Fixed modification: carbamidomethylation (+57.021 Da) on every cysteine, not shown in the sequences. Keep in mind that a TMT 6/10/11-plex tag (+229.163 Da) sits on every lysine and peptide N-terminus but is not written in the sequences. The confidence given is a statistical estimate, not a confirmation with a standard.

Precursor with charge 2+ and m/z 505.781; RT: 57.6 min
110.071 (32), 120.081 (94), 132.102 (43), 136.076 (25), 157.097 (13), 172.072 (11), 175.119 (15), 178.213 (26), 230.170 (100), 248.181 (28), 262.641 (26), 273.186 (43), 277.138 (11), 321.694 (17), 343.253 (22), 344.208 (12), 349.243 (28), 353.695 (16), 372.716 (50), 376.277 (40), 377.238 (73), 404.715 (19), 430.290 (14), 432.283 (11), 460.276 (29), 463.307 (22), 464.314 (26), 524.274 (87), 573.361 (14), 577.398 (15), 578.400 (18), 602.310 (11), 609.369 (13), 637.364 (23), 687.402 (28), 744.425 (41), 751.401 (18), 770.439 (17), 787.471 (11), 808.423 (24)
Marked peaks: [(120.081, "imm(F)"), (132.102, "y1"), (230.170, "whole tag"), (349.243, "a1"), (377.238, "b1"), (460.276, "b2-CH4SO"), (524.274, "b2"), (573.361, "b3-CH4SO"), (609.369, "a3"), (637.364, "b3"), (687.402, "b4-CH4SO"), (744.425, "b5-CH4SO"), (751.401, "b4"), (808.423, "b5")]
Sequence: FM[Oxidation]LNGAL 0.99
Theoretical neutral mass: 1009.5469 Da | Share of listed intensity explained: 53% | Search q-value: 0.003 | Observed mass: 1009.547 Da | Stretches of unproven order: none

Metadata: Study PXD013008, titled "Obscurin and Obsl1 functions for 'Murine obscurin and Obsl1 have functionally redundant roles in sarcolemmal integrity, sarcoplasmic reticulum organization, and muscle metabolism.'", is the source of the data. The sample was obtained from Mus musculus. Experimental condition: run type: fraction series; material: soleus muscle. The enzyme used for digestion was trypsin. Fragmentation was carried out by HCD, with LTQ Orbitrap Elite as the instrument.